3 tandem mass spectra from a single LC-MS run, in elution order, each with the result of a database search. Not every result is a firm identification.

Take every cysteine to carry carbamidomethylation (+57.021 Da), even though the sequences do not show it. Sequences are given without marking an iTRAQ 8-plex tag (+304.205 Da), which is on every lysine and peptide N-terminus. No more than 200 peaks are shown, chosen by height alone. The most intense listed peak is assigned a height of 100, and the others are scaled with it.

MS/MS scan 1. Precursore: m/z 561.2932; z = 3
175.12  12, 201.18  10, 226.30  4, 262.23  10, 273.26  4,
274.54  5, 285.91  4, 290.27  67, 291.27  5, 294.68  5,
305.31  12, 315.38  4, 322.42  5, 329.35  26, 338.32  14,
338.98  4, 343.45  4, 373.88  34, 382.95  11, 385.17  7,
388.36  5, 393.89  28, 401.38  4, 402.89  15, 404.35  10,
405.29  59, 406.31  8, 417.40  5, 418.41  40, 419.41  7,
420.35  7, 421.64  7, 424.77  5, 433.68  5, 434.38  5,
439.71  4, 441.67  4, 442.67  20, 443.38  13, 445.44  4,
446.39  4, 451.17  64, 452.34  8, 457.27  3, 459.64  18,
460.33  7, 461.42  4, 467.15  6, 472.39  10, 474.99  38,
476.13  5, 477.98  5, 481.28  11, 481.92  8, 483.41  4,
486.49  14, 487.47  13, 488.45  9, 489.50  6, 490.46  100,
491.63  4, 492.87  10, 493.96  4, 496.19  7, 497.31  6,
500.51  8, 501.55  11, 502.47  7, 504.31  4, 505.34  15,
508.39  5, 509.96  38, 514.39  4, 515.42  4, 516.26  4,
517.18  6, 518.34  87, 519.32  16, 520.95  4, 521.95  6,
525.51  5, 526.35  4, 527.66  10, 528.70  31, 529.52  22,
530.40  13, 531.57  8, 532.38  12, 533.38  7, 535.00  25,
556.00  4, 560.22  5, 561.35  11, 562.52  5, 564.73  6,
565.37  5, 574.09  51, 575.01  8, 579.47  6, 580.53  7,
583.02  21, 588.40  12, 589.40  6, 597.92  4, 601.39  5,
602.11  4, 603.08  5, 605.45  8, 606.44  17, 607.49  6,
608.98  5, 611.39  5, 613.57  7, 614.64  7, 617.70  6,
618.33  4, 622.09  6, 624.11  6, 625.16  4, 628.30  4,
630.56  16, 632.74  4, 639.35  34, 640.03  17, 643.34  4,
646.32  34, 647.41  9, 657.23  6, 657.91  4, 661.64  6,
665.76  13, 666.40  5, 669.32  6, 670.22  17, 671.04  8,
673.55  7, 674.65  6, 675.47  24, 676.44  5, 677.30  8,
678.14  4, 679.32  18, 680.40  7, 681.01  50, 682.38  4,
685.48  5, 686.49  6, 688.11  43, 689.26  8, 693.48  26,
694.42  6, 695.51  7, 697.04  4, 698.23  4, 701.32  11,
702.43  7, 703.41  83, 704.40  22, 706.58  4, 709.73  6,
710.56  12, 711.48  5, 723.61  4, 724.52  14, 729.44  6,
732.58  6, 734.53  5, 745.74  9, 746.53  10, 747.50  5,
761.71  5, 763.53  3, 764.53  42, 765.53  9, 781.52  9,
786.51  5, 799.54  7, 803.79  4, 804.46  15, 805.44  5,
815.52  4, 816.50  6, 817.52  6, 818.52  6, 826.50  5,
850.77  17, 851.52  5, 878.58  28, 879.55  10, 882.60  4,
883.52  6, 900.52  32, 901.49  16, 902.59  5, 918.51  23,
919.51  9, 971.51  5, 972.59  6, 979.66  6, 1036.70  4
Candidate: LSTSANTGQIDDR
Posterior probability: 99%
Not ruled out: -
PTMs: only the fixed ones | Formula: C61[13C]7H116N21[15N]O27 | Calculated monoisotopic mass: 1680.8585 Da | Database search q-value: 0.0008 | Source protein: Solute carrier family 41 member 3 (Slc41a3, Q3SWT5) | Neutral mass: 1680.858 Da
Matched peaks: 175.12 (y1), 290.27 (y2), 402.89 (y7^2), 405.29 (y3), 406.31 (y3 M+1), 418.41 (b1), 419.41 (b1 M+1), 490.46 (b7^2), 505.34 (b2), 509.96 (b8-H2O^2), 518.34 (y4), 519.32 (y4 M+1), 574.09 (b9-H2O^2), 583.02 (b9^2), 588.40 (b3-H2O), 606.44 (b3), 607.49 (b3 M+1), 630.56 (b10-H2O^2), 639.35 (b10^2), 646.32 (y5), 647.41 (y5 M+1), 675.47 (b4-H2O), 676.44 (b4-H2O M+1), 688.11 (b11-H2O^2), 693.48 (b4), 694.42 (b4 M+1), 703.41 (y6), 704.40 (y6 M+1), 746.53 (b5-H2O), 747.50 (b5-H2O M+1), 764.53 (b5), 765.53 (b5 M+1), 804.46 (y7), 805.44 (y7 M+1), 878.58 (b6), 879.55 (b6 M+1), 918.51 (y8), 919.51 (y8 M+1), 979.66 (b7), 1036.70 (b8)

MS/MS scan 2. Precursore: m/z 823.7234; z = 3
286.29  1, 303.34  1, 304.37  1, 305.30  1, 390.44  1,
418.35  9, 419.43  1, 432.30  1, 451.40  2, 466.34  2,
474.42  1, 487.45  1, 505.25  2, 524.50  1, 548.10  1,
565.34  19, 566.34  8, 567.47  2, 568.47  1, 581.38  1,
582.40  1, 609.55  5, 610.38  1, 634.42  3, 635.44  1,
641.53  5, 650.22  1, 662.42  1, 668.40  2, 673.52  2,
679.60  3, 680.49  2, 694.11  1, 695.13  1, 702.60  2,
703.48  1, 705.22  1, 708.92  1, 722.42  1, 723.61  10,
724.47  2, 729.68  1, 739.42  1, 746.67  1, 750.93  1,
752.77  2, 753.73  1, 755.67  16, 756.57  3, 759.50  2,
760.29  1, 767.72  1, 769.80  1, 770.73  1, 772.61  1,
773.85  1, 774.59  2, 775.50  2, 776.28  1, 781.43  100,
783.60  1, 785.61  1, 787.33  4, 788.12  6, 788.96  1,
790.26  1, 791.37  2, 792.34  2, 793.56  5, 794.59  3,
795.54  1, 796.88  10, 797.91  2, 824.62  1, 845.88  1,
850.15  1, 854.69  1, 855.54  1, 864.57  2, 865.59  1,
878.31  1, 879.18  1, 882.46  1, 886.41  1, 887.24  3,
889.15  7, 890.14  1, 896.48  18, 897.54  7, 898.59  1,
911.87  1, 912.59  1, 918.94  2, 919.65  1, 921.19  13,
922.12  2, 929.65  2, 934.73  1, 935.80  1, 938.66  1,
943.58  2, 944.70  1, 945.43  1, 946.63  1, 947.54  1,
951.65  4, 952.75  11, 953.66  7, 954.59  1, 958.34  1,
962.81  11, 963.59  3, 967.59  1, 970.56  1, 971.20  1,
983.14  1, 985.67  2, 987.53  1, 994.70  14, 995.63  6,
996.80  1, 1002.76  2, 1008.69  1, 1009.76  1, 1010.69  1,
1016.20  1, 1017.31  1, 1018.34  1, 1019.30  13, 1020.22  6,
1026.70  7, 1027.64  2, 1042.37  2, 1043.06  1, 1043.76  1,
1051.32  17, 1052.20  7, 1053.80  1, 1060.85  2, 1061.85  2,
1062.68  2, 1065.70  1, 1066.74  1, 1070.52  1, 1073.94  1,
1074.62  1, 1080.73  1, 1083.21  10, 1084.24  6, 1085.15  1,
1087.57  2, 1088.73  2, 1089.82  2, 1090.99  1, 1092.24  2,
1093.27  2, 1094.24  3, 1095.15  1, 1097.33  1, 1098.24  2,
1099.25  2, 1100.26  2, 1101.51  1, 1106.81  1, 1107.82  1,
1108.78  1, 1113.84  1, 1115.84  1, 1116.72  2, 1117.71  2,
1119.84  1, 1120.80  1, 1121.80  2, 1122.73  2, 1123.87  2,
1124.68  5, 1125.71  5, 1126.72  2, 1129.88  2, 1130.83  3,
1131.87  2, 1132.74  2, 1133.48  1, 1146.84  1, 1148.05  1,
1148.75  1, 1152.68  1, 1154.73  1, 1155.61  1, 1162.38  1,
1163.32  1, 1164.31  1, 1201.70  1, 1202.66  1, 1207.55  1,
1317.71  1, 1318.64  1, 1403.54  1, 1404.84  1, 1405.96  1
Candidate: LSEFDVEM[+15.9949]SM[+15.9949]RQDVYQR
Posterior probability: 75%
Not ruled out: -
Neutral mass: 2468.148 Da
Matched peaks: 418.35 (b1), 419.43 (b1 M+1), 565.34 (y4), 566.34 (y4 M+1), 634.42 (b3), 635.44 (b3 M+1), 673.52 (y10^2), 781.43 (b4), 787.33 (y12^2), 896.48 (b5), 897.54 (b5 M+1), 952.75 (b13^2), 1026.70 (y16^2), 1124.68 (b7), 1125.71 (b7 M+1)

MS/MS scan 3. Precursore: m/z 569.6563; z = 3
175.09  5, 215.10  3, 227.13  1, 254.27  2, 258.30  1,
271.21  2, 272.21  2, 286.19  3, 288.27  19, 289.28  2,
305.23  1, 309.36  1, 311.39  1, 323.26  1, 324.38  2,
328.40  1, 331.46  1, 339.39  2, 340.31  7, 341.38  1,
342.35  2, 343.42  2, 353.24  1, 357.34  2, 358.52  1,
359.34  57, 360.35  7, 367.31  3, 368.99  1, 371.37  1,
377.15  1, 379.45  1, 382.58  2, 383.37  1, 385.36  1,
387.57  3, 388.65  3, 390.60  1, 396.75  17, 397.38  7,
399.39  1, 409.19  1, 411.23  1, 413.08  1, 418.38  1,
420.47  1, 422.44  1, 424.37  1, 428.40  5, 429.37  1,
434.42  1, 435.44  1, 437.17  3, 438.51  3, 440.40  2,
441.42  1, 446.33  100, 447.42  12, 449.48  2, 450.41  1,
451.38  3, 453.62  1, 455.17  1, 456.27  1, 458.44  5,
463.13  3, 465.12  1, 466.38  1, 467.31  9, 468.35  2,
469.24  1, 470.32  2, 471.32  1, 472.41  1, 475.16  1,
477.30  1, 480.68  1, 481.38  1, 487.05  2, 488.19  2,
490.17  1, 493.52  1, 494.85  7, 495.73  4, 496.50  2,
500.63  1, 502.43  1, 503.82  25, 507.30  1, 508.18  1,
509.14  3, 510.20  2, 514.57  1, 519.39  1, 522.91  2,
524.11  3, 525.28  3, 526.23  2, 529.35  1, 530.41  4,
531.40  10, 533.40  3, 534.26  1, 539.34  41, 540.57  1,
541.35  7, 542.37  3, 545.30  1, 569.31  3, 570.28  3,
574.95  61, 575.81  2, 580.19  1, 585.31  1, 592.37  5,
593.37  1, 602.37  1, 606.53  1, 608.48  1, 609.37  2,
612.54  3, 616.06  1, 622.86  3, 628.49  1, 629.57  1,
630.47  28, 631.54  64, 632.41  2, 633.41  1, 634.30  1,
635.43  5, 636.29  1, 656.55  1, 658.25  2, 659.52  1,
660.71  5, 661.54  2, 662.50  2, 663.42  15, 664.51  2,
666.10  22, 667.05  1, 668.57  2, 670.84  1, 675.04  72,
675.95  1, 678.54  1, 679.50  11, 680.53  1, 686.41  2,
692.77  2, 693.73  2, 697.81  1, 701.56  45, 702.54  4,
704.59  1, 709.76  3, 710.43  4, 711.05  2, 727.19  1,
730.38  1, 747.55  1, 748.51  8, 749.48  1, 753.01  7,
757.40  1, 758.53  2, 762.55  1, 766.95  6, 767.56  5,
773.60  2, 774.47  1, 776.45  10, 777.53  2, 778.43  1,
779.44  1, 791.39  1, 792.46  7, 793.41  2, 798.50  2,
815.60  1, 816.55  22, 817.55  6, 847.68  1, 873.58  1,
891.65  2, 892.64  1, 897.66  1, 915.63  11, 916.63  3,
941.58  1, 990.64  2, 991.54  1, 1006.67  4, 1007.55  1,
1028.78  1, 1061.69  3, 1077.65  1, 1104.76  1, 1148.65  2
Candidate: EETAGVVSTQLIR
Posterior probability: 90%
Not ruled out: -
PTMs: only the fixed ones | Formula: C66[13C]7H127N20[15N]O25 | Calculated monoisotopic mass: 1705.9517 Da | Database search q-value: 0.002 | Source protein: Rano class II histocompatibility antigen, B-1 beta chain (RT1-Bb, P29826) | Neutral mass: 1705.947 Da
Matched peaks: 175.09 (y1), 288.27 (y2), 359.34 (y6^2), 396.75 (b5^2), 446.33 (b6^2), 458.44 (y8^2), 539.34 (b8^2), 630.47 (y5), 701.56 (b11-H2O^2), 792.46 (b5), 793.41 (b5 M+1), 816.55 (y7), 817.55 (y7 M+1), 915.63 (y8), 916.63 (y8 M+1), 990.64 (b7), 991.54 (b7 M+1)

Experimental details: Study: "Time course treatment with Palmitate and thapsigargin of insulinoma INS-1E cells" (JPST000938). Sample origin: Rattus rattus. The sample: material: INS-1E insulinoma cells; strain: INS-1E. Peptides were produced with trypsin as the protease. The instrument was LTQ Orbitrap Velos, and the fragmentation method was CID. Fragment tolerance: 0.5 m/z.